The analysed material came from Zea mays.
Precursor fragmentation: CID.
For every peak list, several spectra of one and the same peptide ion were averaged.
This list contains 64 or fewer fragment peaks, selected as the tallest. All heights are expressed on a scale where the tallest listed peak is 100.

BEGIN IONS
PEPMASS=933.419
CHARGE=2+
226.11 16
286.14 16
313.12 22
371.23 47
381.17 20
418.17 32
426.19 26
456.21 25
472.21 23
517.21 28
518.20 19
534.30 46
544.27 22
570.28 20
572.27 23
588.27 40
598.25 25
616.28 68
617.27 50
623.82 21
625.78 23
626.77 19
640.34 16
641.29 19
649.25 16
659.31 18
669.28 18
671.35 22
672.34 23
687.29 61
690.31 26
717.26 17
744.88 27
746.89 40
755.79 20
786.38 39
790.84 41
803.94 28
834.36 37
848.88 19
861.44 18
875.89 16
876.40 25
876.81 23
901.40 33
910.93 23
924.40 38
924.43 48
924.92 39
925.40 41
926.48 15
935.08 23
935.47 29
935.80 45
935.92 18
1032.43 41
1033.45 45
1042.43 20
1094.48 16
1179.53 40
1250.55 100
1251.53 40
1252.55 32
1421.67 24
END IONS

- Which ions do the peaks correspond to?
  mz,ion
371.23,y3
534.30,y4
671.35,y5
786.38,y6
901.40,y7
1032.43,y8
1179.53,y9
1250.55,y10
625.78,y10(2+)
790.84,y13(2+)
875.89,y15(2+)
286.14,b3
517.21,b5
616.28,b6
687.29,b7
834.36,b8
617.27,y10-17(2+)
598.25,b6-18
669.28,b7-18
588.27,a6
659.31,a7
924.40,parent-18(2+)
924.92,parent-17(2+)
876.40,y15(2+) 13C
1033.45,y8 13C

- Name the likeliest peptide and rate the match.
  N(deam)GLC(cam)AVAFMDDHYPVR
Conf.: 99%

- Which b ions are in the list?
  b3, b5, b6, b7 and b8.